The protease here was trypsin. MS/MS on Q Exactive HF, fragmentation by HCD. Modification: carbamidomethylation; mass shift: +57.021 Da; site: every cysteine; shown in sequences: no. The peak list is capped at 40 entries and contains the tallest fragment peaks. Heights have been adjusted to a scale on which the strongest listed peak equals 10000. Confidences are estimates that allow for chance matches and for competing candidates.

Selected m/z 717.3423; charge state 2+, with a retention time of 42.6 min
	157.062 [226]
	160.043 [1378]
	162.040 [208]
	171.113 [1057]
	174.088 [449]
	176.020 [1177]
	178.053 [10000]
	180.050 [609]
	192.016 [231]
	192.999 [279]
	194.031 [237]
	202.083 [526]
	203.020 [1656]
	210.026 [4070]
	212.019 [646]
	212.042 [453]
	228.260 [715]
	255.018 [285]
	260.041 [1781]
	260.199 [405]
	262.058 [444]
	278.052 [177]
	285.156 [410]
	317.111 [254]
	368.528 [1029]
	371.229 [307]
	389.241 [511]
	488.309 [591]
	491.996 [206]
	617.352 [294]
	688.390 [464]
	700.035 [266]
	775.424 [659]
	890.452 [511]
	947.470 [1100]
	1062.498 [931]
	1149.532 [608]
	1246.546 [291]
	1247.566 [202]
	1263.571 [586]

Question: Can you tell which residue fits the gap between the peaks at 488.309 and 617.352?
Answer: For a gap of 129.043, the match is glutamate (E), with residue mass 129.043.

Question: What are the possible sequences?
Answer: AVNSDGN[Deamidated]SAEVELK - 0.99

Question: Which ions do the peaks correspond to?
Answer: 947.470 y9+, 171.113 b2+, 1062.498 y10+, 775.424 y7+, 1149.532 y11+, 488.309 y4+, 1263.571 y12+, 389.241 y3+, 890.452 y8+, 688.390 y6+, 285.156 b3+, 260.199 y2+, 371.229 y3-H2O+, 617.352 y5+, 1246.546 y12-NH3+, 317.111 internal NSD

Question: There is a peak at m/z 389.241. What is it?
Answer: At m/z 389.241 the ion is y3+, which denotes the last 3 residues (ELK), charge 1+.

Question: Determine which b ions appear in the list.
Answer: b2 and b3.